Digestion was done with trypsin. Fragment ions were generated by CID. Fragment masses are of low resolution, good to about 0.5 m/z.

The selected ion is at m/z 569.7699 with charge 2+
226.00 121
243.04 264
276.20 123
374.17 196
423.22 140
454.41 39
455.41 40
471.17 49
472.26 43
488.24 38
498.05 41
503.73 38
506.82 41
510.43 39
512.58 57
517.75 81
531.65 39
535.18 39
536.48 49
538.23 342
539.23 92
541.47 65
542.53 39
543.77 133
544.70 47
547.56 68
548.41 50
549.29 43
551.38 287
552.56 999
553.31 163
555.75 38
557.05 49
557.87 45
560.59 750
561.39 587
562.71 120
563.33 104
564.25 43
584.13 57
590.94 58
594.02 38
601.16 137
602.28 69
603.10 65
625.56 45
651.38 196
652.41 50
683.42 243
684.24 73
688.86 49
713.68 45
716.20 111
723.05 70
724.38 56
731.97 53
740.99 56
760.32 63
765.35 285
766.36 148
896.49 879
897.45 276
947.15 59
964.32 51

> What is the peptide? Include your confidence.
NQMNLDFTR (confidence 99%)

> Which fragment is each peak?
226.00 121 b2-NH3
243.04 264 b2
276.20 123 y2
374.17 196 b3
423.22 140 y3
454.41 39 n/a
455.41 40 n/a
471.17 49 b4-NH3
472.26 43 n/a
488.24 38 b4
498.05 41 n/a
503.73 38 n/a
506.82 41 n/a
510.43 39 n/a
512.58 57 n/a
517.75 81 n/a
531.65 39 n/a
535.18 39 n/a
536.48 49 n/a
538.23 342 y4
539.23 92 y4 iso1
541.47 65 n/a
542.53 39 n/a
543.77 133 n/a
544.70 47 n/a
547.56 68 n/a
548.41 50 n/a
549.29 43 n/a
551.38 287 n/a
552.56 999 n/a
553.31 163 n/a
555.75 38 n/a
557.05 49 n/a
557.87 45 n/a
560.59 750 parent-H2O++
561.39 587 n/a
562.71 120 n/a
563.33 104 n/a
564.25 43 n/a
584.13 57 b5-NH3
590.94 58 n/a
594.02 38 n/a
601.16 137 b5
602.28 69 b5 iso1
603.10 65 n/a
625.56 45 n/a
651.38 196 y5
652.41 50 y5 iso1
683.42 243 n/a
684.24 73 n/a
688.86 49 n/a
713.68 45 n/a
716.20 111 b6
723.05 70 n/a
724.38 56 n/a
731.97 53 n/a
740.99 56 n/a
760.32 63 n/a
765.35 285 y6
766.36 148 y6 iso1
896.49 879 y7
897.45 276 y7 iso1
947.15 59 n/a
964.32 51 b8

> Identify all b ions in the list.
b2, b3, b4, b5, b6 and b8.

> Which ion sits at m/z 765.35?
The peak at m/z 765.35 is y6: the last 6 residues (NLDFTR), charge 1+.

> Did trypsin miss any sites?
None.

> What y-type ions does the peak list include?
y2, y3, y4, y5, y6 and y7.